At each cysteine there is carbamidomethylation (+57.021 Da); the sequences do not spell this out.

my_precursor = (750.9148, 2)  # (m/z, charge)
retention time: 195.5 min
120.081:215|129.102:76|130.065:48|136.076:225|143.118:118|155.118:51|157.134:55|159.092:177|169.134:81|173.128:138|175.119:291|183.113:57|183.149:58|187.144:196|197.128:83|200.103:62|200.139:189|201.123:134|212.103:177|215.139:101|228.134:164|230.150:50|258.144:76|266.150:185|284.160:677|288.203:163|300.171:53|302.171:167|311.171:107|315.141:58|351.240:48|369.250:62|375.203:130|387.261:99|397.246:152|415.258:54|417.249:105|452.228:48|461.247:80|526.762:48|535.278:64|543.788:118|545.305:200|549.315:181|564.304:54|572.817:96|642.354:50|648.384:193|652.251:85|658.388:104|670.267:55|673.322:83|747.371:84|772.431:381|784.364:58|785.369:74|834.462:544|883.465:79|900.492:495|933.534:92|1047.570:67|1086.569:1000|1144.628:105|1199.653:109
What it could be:
#1 LSTIWQNIQELR, 99%
Mods: none
Formula: C67H109N19O20
Calculated mass: 1499.8096 Da
Precursor mass error: +3.6 ppm
Intensity explained: 59%
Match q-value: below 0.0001
Observed mass: 1499.815 Da
Order not shown by the fragments: L1-S2
Assigned peaks: 159.092 -> W immonium | 173.128 -> a2 | 175.119 -> y1 | 183.113 -> b2-H2O | 187.144 -> int TI-CO | 197.128 -> int TI-H2O | 200.139 -> int NI-CO | 201.123 -> b2 | 215.139 -> int TI | 228.134 -> int NI | 284.160 -> b3-H2O | 288.203 -> y2 | 300.171 -> int IW | 302.171 -> b3 | 387.261 -> a4 | 397.246 -> b4-H2O | 415.258 -> b4 | 417.249 -> y3 | 535.278 -> y8-NH3²⁺ | 543.788 -> y8²⁺ | 545.305 -> y4 | 658.388 -> y5 | 772.431 -> y6 | 883.465 -> y7-NH3 | 900.492 -> y7 | 1086.569 -> y8 | 1199.653 -> y9

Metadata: Sample details: organism: Synechococcus; treatment: cyanophage infection. Proteins were cut into peptides with trypsin. Mass spectrometer: Q Exactive. Fragmentation method: HCD.